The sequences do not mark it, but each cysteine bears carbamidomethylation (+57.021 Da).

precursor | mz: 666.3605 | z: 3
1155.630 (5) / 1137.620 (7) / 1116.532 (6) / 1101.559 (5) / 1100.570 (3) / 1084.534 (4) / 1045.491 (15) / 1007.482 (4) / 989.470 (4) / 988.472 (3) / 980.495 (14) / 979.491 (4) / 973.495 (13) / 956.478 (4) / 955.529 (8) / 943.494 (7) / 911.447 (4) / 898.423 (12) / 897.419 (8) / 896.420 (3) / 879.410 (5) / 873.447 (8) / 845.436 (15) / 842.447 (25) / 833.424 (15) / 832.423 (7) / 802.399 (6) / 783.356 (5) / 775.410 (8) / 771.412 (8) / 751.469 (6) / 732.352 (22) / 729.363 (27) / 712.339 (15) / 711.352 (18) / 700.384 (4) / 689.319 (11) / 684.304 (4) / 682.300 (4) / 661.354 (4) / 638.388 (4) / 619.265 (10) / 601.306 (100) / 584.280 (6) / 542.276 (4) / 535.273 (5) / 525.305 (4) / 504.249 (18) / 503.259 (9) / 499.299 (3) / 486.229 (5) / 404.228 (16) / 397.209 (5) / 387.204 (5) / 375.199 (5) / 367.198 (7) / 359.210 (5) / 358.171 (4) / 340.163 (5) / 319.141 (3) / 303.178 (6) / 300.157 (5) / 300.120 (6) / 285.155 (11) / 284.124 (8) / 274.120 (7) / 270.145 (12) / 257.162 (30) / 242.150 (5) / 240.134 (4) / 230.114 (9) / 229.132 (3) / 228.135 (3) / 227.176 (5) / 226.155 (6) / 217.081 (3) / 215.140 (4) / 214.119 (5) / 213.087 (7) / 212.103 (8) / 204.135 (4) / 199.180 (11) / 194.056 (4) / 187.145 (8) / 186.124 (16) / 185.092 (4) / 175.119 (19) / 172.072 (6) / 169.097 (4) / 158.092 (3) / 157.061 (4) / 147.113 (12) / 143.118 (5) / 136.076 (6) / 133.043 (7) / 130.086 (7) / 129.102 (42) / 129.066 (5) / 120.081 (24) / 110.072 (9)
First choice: LLKPDALSSETIQPSNQR (99%)
Chemical formula: C85H145N25O30; Monoisotopic mass: 1996.0589 Da; Precursor error: +0.4 ppm; Intensity explained: 33%; Bond coverage: 10 of 17; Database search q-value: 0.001; Neutral mass: 1996.060 Da
Annotation: 601.306 (y5+); 729.363 (y6+); 842.447 (y7+); 175.119 (y1+); 711.352 (y6-H2O+); 504.249 (y4+); 712.339 (y6-NH3+); 199.180 (a2+); 284.124 (internal PDA); 1137.620 (b11-H2O+); 943.494 (y8+); 584.280 (y5-NH3+); 751.469 (b7+); 303.178 (y2+); 300.157 (internal DAL); 227.176 (b2+); 1155.630 (b11+); 397.209 (internal PDAL); 638.388 (b6+); 158.092 (y1-NH3+)

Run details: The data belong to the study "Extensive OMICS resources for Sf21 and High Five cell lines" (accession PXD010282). Species in the dataset: Spodoptera frugiperda and Trichoplusia ni. Experimental condition: strain: Sf21; material: cells; extract: tryptic peptides, high pH reversed-phase prefractionated; method: MaxQuant Andromeda peak list, HCD FTMS. The protease here was trypsin. Processing: isotope clusters collapsed and converted to charge 1; other peaks left as measured.